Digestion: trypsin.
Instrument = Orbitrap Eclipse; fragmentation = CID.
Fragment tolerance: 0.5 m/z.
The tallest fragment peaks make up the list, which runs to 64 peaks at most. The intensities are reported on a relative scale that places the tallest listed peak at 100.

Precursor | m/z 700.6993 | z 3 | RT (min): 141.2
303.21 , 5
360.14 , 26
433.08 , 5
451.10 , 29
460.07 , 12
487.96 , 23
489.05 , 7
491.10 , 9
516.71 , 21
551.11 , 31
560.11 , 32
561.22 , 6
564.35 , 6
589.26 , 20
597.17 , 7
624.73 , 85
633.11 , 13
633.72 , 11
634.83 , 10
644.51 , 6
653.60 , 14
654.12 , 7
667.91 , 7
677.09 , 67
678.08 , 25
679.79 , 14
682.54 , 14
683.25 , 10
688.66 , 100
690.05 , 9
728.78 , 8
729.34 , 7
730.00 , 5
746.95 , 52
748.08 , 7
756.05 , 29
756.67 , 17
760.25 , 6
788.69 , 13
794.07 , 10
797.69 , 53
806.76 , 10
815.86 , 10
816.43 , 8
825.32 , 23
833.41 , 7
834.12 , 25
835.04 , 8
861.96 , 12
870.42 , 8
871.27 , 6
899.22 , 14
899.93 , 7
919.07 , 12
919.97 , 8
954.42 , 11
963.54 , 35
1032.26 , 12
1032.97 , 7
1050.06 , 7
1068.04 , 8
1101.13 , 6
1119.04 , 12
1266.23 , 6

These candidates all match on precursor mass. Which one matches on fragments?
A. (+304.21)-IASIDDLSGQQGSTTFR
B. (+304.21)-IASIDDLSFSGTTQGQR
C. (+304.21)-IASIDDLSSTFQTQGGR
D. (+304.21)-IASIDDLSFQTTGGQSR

B fits best.

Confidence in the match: 0.99
Assigned peaks:
- 360.14: y3
- 487.96: y4
- 491.10: y9++
- 516.71: b7++
- 551.11: b8-H2O++
- 560.11: b8++
- 589.26: y5
- 624.73: b9-H2O++
- 633.72: b9++
- 677.09: b10++
- 690.05: y6
- 746.95: y7
- 748.08: y7 iso1
- 756.05: b12++
- 806.76: b13++ or y15++
- 834.12: y8
- 835.04: y8 iso1
- 861.96: b14-H2O++
- 899.22: b15++
- 919.07: b6
- 919.97: b6 iso1
- 954.42: b16-H2O++
- 963.54: b16++
- 1032.26: b7